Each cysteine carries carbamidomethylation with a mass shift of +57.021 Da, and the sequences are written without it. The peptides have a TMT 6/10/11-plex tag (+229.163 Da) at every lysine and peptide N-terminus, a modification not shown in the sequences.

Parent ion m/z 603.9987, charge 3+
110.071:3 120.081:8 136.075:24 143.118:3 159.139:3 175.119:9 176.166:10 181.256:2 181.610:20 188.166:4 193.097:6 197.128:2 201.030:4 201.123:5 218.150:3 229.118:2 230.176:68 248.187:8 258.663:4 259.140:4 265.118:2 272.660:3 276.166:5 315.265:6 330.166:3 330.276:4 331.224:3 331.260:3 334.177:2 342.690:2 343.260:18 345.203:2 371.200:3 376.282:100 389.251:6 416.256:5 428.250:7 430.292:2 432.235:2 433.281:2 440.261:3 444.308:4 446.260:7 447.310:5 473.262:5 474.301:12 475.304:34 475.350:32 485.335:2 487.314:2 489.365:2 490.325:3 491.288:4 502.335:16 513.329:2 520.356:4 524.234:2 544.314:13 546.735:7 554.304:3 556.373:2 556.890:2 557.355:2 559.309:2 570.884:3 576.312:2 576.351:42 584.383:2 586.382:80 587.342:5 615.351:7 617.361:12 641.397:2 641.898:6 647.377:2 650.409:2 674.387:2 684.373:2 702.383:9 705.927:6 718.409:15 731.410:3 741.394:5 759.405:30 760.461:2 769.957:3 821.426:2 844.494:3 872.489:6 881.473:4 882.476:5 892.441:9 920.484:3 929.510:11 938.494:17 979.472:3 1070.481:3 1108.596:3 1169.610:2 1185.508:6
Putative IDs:
1) WQASGLGYTDLITR, probability 99%
PTMs: only the fixed ones | Chemical formula: C79[13C]4H129N20[15N]O24 | Calculated monoisotopic mass: 1808.9624 Da | Backbone bonds with an ion: 13 of 13 | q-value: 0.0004 | Protein: D-alanine--D-alanine ligase A (ddlA, P0A6J9) | Position in protein: 332-345 | Organism: Escherichia coli | Observed mass: 1808.974 Da | Residues whose order the peaks leave open: none
Marked peaks: 136.075 = imm(Y), 175.119 = y(1), 259.140 = y(2)-NH3, 276.166 = y(2), 330.166 = internal-TDL, 334.177 = internal-LGY, 389.251 = y(3), 416.256 = b(1), 432.235 = y(7)-H2O++, 502.335 = y(4), 544.314 = b(2), 587.342 = a(3), 615.351 = b(3), 617.361 = y(5), 674.387 = a(4), 684.373 = b(4)-H2O, 702.383 = b(4), 718.409 = y(6), 741.394 = b(5)-H2O, 759.405 = b(5), 872.489 = b(6), 881.473 = y(7), 920.484 = y(8)-H2O, 929.510 = b(7), 938.494 = y(8), 1108.596 = y(10)

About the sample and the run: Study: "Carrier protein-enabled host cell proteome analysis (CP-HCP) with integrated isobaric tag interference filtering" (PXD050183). Material from Escherichia coli was analysed. Conditions of this sample: strain: DH5-alpha; material: cell lysate digest; medium: LB broth. The digesting enzyme was trypsin. Instrument: Orbitrap Fusion (fragmentation by HCD).